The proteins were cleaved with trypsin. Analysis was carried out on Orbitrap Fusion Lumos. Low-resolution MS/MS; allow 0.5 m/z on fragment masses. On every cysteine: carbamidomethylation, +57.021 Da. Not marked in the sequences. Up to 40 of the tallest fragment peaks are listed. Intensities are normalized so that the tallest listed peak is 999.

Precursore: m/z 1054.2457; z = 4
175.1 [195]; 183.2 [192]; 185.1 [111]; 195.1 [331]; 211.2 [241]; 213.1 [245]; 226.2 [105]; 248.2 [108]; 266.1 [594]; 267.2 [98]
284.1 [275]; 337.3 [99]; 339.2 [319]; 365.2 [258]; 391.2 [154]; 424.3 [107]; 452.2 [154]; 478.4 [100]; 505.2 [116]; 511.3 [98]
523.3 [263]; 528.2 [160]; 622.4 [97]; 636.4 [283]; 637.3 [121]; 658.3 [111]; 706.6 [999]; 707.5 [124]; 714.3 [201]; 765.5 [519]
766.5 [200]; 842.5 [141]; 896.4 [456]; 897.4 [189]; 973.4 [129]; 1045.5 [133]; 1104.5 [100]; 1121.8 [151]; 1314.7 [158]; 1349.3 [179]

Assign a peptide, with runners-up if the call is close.
GHAVSALEMPDAPLQPGWDRPETPYSPPLMMQWHSER
Chance of being right: 99%
Runners-up: none

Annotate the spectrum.
- y_11 2+, 706.6
- b_3, 266.1
- b_8, 765.5
- b_9, 896.4
- b_2, 195.1
- b_7, 636.4
- b_6, 523.3
- b_4, 365.2
- y_5, 714.3
- b_8 iso1, 766.5
- y_1, 175.1
- b_4 2+, 183.2
- b_9 iso1, 897.4
- y_22 2+, 1349.3
- y_4, 528.2
- y_10, 1314.7
- y_3, 391.2
- b_5, 452.2
- y_18 2+, 1121.8
- y_6, 842.5
- y_7, 973.4
- b_7 iso1, 637.3
- b_6-H2O, 505.2
- b_3-H2O, 248.2
- a_5, 424.3
- y_8, 1104.5

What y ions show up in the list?
y1, y3, y4, y5, y6, y7, y8, y10, y11, y18 and y22.

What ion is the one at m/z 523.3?
The peak at m/z 523.3 is the ion b_6, which here means the first 6 residues (GHAVSA), charge 1+.